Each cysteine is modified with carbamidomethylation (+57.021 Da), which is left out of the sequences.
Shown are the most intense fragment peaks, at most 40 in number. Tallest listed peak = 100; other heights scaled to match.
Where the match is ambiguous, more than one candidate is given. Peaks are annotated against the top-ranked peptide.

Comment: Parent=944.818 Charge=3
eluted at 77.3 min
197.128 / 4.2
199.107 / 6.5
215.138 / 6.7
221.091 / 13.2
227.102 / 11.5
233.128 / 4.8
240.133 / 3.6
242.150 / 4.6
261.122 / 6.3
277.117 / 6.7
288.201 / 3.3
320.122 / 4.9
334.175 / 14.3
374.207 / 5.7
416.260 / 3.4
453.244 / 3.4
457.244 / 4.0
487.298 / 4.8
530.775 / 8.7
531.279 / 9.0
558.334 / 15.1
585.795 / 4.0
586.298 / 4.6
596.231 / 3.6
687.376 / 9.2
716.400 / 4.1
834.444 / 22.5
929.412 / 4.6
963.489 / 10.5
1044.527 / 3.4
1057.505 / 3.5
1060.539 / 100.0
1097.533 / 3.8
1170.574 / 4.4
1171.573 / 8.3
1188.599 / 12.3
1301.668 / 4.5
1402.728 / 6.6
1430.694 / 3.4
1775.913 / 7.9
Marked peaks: 288.201 y2 +IR, 416.260 y3 +Q, 487.298 y4 +A, 558.334 y5 +A, 687.376 y6 +E, 834.444 y7 +F, 963.489 y8 +E, 1060.539 y9 +P, 530.775 y9++, 1188.599 y10 +Q, 1402.728 y12 +TL, 1775.913 y15 +PYL, 221.091 b2 +YG, 334.175 b3 +I, 1057.505 b9, 1430.694 b12 +PYL, 1171.573 y10-NH3, 585.795 y10-H2O++, 197.128 internal-LT-H2O, 199.107 internal-PE-CO, 215.138 internal-LT, 227.102 internal-PE, 233.128 internal-PY-CO, 242.150 internal-LQ, 261.122 internal-PY, 277.117 internal-FE, 320.122 internal-FGD, 374.207 internal-PYL, 716.400 internal-PYLTLQ, 531.279 y9++ 13C, 586.298 y10-H2O++ 13C
Leading candidate: YGIFGDFEKPYLTLQPEFEAAQIR (99%)
Elemental formula: C134H194N30O38
Calculated monoisotopic mass: 2831.4170 Da
Explained intensity: 90%
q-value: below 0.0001
Protein: isoleucine--tRNA ligase (PHATRDRAFT_17198, B7FRF4)
Precursor neutral mass: 2831.432 Da
Residues whose order the peaks leave open: Y1-G2, F4-K9, P10-L12, T13-L14, I23-R24

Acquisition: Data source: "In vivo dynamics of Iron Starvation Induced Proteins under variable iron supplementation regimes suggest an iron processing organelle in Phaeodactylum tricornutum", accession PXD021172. The sample comes from Phaeodactylum tricornutum. Recorded for this sample: material: cells. Protease used: trypsin. Data were collected on Q Exactive Plus.